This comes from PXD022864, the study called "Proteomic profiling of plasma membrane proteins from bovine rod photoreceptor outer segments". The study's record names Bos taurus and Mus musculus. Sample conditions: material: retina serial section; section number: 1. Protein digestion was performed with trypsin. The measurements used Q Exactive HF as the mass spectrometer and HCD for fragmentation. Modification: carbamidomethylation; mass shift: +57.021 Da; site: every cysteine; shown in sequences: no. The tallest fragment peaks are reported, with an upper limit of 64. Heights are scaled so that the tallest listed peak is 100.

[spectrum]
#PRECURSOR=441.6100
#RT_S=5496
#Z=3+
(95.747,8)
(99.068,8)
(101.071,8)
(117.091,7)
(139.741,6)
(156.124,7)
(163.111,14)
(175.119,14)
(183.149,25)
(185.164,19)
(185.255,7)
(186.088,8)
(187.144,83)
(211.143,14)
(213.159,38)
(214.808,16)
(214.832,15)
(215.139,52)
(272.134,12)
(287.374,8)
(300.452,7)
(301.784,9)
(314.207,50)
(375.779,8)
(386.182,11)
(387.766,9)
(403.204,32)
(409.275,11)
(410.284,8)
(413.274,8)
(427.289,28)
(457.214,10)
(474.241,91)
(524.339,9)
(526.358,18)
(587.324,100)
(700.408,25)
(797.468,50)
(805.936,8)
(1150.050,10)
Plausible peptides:
1. TLVLVPLLANNR (0.99)
PTMs: none; Explained intensity: 78%; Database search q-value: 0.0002; Species: Mus musculus; Neutral mass: 1321.808 Da; Stretches of unproven order: T1-L2
Fragment assignments:
- y5, 587.324
- y4, 474.241
- a2, 187.144
- b2, 215.139
- y7, 797.468
- b3, 314.207
- internal-LV, 213.159
- y3, 403.204
- b4, 427.289
- y6, 700.408
- internal-PL-28, 183.149
- internal-LV-28, 185.164
- b5, 526.358
- y1, 175.119
- internal-PL, 211.143
- y2-17, 272.134
- y3-17, 386.182
- y4-17, 457.214
- internal-AN, 186.088